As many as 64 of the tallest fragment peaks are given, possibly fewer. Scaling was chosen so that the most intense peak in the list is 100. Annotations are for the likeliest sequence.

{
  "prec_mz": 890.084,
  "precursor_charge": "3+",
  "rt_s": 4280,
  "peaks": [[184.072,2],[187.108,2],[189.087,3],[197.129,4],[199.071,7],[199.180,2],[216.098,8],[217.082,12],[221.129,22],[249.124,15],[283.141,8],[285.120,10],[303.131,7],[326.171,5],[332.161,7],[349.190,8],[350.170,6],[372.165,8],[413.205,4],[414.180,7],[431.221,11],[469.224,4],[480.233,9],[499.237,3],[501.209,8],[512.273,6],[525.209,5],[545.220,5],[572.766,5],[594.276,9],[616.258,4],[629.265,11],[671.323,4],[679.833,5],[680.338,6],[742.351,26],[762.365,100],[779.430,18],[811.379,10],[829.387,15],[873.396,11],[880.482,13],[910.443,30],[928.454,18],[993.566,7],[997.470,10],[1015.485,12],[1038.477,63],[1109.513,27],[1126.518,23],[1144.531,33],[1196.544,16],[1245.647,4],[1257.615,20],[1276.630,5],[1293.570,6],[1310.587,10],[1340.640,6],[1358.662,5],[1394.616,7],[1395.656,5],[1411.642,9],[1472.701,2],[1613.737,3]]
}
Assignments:
187.108  int. SV
189.087  int. SE-CO
199.071  int. SE-H2O
216.098  int. TN
217.082  int. SE
283.141  int. PAN
285.120  int. TNS-H2O
303.131  int. TNS
332.161  y3-NH3
349.190  y3
372.165  b3
414.180  int. PANM
480.233  y4
499.237  b9-H2O^2
501.209  b4
545.220  int. PANMM
572.766  b10^2
594.276  y5
616.258  int. PANMMA
629.265  b5
671.323  b12-NH3^2
679.833  b12^2
680.338  b12^2 isotope
742.351  b6
762.365  y7
811.379  b7-H2O
829.387  b7
873.396  y8-H2O
910.443  b8-H2O
928.454  b8
997.470  b9-H2O
1015.485  b9
1038.477  y9
1109.513  y10
1126.518  b10-H2O
1144.531  b10
1196.544  y11
1257.615  b11
1293.570  y12-NH3
1310.587  y12
1340.640  b12-H2O
1358.662  b12
1394.616  y13-NH3
1411.642  y13
1472.701  b13
1613.737  b15-NH3
First choice: AYHEQLSVSEITNSAFEPANMMAK [99%]
Modifications: none
Formula: C115H178N30O39S2
Theoretical neutral mass: 2667.2309 Da
Bond coverage: 17 of 23
Source protein: Tubulin alpha chain (PF3D7_0903700, Q6ZLZ9)
Residues: 281-304
Neutral mass: 2667.230 Da

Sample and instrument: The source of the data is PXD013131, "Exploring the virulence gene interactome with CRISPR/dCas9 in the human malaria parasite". The sample was prepared from Plasmodium falciparum 3D7. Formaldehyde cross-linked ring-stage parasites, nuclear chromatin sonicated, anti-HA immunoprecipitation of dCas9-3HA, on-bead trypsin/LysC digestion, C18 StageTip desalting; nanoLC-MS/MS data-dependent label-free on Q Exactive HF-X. Experimental condition: strain: 3D7. Proteins were cut into peptides with trypsin. MS2 spectra: HCD, acquired on Q Exactive HF-X.